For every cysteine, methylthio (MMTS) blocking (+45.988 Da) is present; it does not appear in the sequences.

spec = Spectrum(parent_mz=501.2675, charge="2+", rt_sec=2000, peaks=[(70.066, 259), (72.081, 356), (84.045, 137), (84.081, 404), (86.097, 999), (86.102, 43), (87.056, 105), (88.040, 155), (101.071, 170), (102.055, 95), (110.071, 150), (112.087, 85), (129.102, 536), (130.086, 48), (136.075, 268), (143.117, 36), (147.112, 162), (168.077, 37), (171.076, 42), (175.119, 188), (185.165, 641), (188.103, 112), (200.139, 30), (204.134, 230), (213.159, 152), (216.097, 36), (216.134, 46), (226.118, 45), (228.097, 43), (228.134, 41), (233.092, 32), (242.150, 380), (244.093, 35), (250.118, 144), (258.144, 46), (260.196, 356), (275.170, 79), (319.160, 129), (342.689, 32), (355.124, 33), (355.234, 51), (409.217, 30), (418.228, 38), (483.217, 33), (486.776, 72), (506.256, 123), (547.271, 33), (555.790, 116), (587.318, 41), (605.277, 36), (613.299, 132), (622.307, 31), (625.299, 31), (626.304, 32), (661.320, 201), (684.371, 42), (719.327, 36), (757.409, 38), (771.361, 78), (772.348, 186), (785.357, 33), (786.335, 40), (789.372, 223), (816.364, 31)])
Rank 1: LVQNEVDGK
How sure: 99%
Alternative assignments: none close
Error: +1.5 ppm | Matched intensity: 61% | Protein match: RING finger protein ETP1 (ETP1, P38748) | Position in protein: 361-369 | Taxon: Saccharomyces cerevisiae | Neutral mass: 1000.520 Da | Order taken from the database: L1-V2
Marked peaks: 72.08 imm V, 84.05 imm E-H2O, 84.08 imm K-NH3, 86.10 imm L/I, 87.06 imm N, 88.04 imm D, 101.07 imm Q, 102.06 imm E, 129.10 y1-H2O, 130.09 y1-NH3, 147.11 y1, 185.17 a2, 200.14 internal VQ-CO, 204.13 y2, 213.16 b2, 216.10 internal NE-CO, 228.13 internal VQ, 244.09 internal NE, 319.16 y3, 418.23 y4, 547.27 y5, 661.32 y6, 771.36 y7-H2O, 772.35 y7-NH3, 789.37 y7

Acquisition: Sample organism: Saccharomyces cerevisiae. Experimental condition: material: whole cell lysate, affinity pulldown eluate; medium: YPD; time: mid-exponential phase. Proteins were cut into peptides with trypsin. Note that the instrument was Q Exactive.